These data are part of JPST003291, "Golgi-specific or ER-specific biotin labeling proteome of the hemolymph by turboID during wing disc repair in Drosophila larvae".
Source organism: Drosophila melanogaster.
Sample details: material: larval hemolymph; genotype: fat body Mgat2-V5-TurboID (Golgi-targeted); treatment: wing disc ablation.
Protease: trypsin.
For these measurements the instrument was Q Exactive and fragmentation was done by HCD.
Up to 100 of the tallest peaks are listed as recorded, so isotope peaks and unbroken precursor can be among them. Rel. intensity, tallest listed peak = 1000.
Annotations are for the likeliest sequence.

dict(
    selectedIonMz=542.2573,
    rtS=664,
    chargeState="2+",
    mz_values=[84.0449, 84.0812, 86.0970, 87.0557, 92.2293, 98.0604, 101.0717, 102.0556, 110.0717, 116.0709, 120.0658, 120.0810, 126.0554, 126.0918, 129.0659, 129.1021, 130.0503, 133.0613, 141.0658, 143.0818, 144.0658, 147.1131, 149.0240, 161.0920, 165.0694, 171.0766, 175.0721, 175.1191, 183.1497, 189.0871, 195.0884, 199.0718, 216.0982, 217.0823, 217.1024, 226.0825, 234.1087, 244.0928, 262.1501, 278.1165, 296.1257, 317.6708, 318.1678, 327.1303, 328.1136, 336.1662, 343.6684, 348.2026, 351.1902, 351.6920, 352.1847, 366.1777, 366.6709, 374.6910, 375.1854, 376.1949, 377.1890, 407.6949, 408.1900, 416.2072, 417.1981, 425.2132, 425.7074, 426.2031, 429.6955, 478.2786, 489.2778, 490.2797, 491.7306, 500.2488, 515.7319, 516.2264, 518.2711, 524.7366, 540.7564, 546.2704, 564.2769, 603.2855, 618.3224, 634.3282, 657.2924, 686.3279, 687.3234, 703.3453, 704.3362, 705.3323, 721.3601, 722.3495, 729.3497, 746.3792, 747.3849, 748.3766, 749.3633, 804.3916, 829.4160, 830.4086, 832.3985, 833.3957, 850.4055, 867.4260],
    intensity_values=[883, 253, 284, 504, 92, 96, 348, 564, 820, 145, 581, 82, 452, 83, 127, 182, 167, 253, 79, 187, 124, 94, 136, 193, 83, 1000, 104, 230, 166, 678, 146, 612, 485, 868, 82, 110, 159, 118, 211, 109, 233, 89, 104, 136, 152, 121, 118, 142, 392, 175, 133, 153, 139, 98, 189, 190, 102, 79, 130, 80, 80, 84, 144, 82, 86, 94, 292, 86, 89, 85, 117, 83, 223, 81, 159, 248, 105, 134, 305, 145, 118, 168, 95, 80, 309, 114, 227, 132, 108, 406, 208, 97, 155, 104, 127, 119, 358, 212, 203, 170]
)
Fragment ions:
* 84.0449 = imm(E-18)
* 86.0970 = imm(L/I)
* 87.0557 = imm(N)
* 101.0717 = imm(Q)
* 102.0556 = a1
* 110.0717 = imm(H)
* 120.0658 = y1
* 189.0871 = a2
* 199.0718 = b2-18
* 216.0982 = y2-18
* 217.0823 = b2
* 217.1024 = y2-18 13C
* 234.1087 = y2
* 296.1257 = b3-18
* 348.2026 = internal-PLH
* 417.1981 = b8-17^2
* 425.2132 = y8-18^2
* 425.7074 = b8^2
* 546.2704 = b5-18
* 564.2769 = b5
* 603.2855 = b6-18
* 634.3282 = internal-PLHGTQ
* 657.2924 = y6
* 704.3362 = b7-18
* 722.3495 = b7
* 832.3985 = b8-18
* 833.3957 = b8-18 13C
* 850.4055 = b8
* 867.4260 = y8
Possible identities:
1. ESPLHGTQNT (high, 99%)
Calculated mass: 1082.4993 Da | Error: +0.7 ppm | Intensity explained: 46% | Protein match: Avidin (AVD, P02701) | Protein positions: 70-79 | Observed mass: 1082.500 Da